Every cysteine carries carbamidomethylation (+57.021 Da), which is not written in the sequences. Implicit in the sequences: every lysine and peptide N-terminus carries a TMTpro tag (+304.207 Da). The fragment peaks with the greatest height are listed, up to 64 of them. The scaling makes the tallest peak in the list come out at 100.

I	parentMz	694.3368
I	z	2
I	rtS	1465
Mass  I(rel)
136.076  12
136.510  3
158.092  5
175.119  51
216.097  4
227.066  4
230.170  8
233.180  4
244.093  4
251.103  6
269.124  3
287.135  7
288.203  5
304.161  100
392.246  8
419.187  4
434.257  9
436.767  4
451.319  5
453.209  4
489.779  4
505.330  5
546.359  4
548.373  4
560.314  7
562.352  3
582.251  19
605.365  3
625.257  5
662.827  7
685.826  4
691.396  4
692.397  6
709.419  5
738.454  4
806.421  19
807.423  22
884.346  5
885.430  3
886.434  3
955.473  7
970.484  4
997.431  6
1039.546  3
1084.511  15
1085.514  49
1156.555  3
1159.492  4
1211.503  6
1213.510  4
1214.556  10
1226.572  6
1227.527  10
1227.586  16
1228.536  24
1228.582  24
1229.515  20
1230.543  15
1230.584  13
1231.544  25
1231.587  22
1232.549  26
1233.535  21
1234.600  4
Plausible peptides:
#1 SIGEDYDER [99%]
Calculated monoisotopic mass: 1386.6588 Da; Matched intensity: 35%; Backbone bonds with an ion: 8 of 8; Protein: Prohibitin 1 (Phb1, P67778); Residues: 109-117; Protein's organism: Mus musculus; Observed mass: 1386.659 Da; Specificity: one end was not made by the enzyme; Order taken from the database: none
Marked peaks:
175.119	y1+
304.161	y2+
419.187	y3+
582.251	y4+
392.246	b1+
505.330	b2+
562.352	b3+
691.396	b4+
806.421	b5+
1084.511	b7+
158.092	y1-NH3+
287.135	y2-NH3+
685.826	parent-NH3++
136.076	immonium Y

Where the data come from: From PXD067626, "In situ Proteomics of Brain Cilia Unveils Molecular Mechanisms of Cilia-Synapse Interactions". Sample from Mus musculus. The sample: extract: streptavidin-enriched biotinylated proteins; fraction: fraction 1. Enzymatic digestion was performed using trypsin. Ions fragmented via HCD.